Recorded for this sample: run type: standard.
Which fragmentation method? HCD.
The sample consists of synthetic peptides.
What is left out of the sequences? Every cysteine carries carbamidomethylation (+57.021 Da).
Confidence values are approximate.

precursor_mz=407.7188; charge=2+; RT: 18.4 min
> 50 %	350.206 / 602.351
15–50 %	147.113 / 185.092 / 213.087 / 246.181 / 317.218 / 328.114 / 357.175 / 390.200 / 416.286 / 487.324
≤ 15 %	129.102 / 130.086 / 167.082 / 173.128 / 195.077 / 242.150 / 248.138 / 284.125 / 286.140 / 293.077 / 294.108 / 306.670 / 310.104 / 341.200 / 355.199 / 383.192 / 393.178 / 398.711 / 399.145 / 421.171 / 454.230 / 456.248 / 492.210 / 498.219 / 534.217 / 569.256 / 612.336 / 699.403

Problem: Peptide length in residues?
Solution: Peptide length = 8 residues.

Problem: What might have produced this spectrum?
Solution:
  DPDAVAVK - 0.99

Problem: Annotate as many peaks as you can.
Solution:
| m/z | ion |
|---|---|
| 350.206 | y7(2+) |
| 602.351 | y6 |
| 185.092 | a2 |
| 317.218 | y3 |
| 147.113 | y1 |
| 487.324 | y5 |
| 213.087 | b2 |
| 416.286 | y4 |
| 328.114 | b3 |
| 246.181 | y2 |
| 357.175 | int. DAVA |
| 129.102 | y1-H2O |
| 130.086 | y1-NH3 |
| 569.256 | b6 |
| 286.140 | int. DAV |
| 699.403 | y7 |
| 454.230 | int. PDAVA |
| 498.219 | b5 |
| 284.125 | int. PDA |
| 195.077 | b2-H2O |
| 242.150 | int. AVA |
| 310.104 | b3-H2O |
| 341.200 | y7-H2O(2+) |
| 383.192 | int. PDAV |
| 398.711 | precursor-H2O(2+) |

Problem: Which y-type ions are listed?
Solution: y1, y2, y3, y4, y5, y6 and y7.